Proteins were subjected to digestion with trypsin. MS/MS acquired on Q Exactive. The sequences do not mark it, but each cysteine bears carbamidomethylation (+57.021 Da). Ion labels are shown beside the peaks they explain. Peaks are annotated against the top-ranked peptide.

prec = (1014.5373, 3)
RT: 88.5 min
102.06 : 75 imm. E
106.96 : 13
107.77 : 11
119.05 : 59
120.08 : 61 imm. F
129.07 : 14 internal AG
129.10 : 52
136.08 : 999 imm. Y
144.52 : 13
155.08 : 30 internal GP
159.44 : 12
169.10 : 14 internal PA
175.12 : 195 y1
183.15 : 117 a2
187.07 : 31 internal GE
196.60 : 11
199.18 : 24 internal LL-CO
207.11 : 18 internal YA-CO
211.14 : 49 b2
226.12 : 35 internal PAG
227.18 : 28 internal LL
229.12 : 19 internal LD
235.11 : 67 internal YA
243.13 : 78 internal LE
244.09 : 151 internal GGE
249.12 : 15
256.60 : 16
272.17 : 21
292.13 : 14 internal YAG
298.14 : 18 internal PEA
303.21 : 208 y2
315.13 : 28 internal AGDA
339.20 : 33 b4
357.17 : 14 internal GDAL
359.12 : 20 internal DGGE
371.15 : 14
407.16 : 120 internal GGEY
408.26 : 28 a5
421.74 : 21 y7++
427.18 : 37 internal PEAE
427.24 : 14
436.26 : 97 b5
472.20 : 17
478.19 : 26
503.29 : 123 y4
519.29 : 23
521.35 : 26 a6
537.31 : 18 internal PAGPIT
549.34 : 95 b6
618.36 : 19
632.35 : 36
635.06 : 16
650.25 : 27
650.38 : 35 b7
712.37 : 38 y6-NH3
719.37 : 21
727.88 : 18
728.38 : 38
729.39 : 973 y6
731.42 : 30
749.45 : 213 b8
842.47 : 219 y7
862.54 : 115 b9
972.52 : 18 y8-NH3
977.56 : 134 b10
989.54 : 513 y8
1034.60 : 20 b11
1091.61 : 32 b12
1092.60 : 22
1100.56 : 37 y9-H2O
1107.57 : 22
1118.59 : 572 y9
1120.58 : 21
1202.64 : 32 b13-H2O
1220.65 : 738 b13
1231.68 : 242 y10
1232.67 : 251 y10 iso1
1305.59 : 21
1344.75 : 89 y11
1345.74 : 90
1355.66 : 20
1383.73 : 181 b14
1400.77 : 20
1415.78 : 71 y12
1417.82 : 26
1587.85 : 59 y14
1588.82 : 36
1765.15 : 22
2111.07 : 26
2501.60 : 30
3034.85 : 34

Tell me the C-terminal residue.
Arginine, i.e. R.

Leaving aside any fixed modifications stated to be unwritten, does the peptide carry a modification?
No reportable modification.

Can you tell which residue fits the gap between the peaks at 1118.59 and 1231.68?
Delta = 113.09; match: leucine or isoleucine (L/I) (residue mass 113.08).

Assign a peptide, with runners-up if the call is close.
LPAGPITVLDGGEYAGDALLEFLPEAEKR (confident, 98%)

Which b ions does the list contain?
b2, b4, b5, b6, b7, b8, b9, b10, b11, b12, b13 and b14.

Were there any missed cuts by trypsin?
1 (after K28).